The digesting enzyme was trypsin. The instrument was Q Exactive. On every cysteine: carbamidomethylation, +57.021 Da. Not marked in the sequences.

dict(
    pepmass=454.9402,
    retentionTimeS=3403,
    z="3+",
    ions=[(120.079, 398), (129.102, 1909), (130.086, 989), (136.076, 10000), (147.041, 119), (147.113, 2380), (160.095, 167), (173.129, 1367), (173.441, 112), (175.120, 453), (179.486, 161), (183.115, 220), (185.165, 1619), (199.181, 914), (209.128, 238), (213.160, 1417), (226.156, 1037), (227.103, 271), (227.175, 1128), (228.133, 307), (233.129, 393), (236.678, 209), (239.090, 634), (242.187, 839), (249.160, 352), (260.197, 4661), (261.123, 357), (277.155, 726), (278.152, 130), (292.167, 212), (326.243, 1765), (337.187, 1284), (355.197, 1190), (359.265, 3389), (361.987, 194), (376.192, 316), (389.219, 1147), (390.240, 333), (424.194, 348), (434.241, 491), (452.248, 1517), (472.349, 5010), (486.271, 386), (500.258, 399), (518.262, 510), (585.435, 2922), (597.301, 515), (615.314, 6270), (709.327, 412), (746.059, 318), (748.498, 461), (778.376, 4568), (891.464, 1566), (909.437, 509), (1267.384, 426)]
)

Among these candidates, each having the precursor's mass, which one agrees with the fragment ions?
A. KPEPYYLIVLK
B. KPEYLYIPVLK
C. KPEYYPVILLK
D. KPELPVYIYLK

Final answer: A, KPEPYYLIVLK. For the b and y ions, the match counts are 13 for A, 6 for B, 7 for C and 4 for D.

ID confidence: 99%
Marked peaks: {"y(1)-H2O": 129.102, "y(1)-NH3": 130.086, "imm(Y)": 136.076, "y(1)": 147.113, "int(IV-CO)": 185.165, "int(LI-CO)": 199.181, "b(2)-NH3": 209.128, "int(IV)": 213.160, "b(2)": 226.156, "int(PE)": 227.103, "int(LI)": 227.175, "int(PY-CO)": 233.129, "y(4)(2+)": 236.678, "y(2)-H2O": 242.187, "int(YL-CO)": 249.160, "y(2)": 260.197, "int(PY)": 261.123, "int(YL)": 277.155, "int(LIV)": 326.243, "b(3)-H2O": 337.187, "b(3)": 355.197, "y(3)": 359.265, "int(YLI)": 390.240, "b(4)-H2O": 434.241, "b(4)": 452.248, "y(4)": 472.349, "y(5)": 585.435, "b(5)-H2O": 597.301, "b(5)": 615.314, "y(6)": 748.498, "b(6)": 778.376, "b(7)": 891.464}